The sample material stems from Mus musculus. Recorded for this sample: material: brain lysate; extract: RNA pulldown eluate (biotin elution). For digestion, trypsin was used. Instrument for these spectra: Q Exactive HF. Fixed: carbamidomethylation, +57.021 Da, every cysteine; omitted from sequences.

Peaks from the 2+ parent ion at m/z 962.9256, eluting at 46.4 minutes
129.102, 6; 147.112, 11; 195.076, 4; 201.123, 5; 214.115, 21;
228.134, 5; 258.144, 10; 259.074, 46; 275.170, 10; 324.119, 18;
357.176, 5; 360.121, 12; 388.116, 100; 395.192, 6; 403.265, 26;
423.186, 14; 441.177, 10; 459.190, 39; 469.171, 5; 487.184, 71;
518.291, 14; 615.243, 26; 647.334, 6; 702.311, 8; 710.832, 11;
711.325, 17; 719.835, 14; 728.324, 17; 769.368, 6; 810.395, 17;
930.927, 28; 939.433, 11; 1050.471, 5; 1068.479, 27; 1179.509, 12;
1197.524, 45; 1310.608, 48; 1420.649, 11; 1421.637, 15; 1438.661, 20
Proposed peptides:
1) [Gln->pyro-Glu]-QM[Oxidation]EVQLEEEYEDKQK [near certain, 99%]
Modifications: cyclisation to pyroglutamate on the N-terminus and oxidation on M2
Monoisotopic mass: 1923.8408 Da
Precursor mass error: -2.2 ppm
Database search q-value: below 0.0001
From protein: Unconventional myosin-XVIIIa (Myo18a, Q9JMH9)
Species: Mus musculus
Peak annotations:
y1-H2O 129.102
y1 147.112
b2-CH4SO 195.076
VQ internal 228.134
y2-NH3 258.144
b2 259.074
y2 275.170
b3-CH4SO 324.119
EVQ internal 357.176
a3 360.121
b3 388.116
y3 403.265
b4-CH4SO 423.186
a4 459.190
b4-H2O 469.171
b4 487.184
y4 518.291
b5 615.243
y5 647.334
y11-H2O++ 710.832
y11-NH3++ 711.325
y11++ 719.835
b6 728.324
y12++ 769.368
y6 810.395
p-CH4SO++ 930.927
y7 939.433
y8-H2O 1050.471
y8 1068.479
y9-H2O 1179.509
y9 1197.524
y10 1310.608
y11-H2O 1420.649
y11-NH3 1421.637
y11 1438.661